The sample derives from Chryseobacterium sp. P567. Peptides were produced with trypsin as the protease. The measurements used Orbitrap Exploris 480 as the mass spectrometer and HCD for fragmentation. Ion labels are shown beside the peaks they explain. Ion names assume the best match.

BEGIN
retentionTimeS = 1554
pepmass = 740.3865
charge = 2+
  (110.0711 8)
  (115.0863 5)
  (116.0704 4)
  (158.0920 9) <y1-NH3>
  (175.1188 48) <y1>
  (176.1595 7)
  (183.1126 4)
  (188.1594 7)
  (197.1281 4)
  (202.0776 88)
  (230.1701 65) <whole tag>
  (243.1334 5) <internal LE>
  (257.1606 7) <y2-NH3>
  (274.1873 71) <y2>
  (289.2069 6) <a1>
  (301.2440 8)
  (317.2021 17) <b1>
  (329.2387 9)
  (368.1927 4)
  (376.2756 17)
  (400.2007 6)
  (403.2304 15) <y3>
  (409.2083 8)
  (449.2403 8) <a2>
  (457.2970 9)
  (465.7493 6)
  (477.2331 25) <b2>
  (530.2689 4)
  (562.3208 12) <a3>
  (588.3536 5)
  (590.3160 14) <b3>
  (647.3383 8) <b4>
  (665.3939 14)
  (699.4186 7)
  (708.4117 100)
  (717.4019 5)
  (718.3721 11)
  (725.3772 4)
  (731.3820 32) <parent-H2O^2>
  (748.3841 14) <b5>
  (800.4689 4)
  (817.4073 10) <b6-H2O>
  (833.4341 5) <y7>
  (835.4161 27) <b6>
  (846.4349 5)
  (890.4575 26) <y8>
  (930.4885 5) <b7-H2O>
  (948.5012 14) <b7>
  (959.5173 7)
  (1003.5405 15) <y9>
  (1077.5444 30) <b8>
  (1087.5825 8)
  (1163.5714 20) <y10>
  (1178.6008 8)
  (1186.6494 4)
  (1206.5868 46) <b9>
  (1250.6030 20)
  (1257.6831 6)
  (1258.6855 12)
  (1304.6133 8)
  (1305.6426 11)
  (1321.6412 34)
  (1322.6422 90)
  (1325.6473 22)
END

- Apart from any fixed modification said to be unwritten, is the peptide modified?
  Yes. Modification entry: a TMT 6/10/11-plex tag on the N-terminus and carbamidomethylation on C2.

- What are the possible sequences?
  [TMT6plex]-SC[Carbamidomethyl]IGTSLEEVR
Certainty: secure
Alternative assignments: none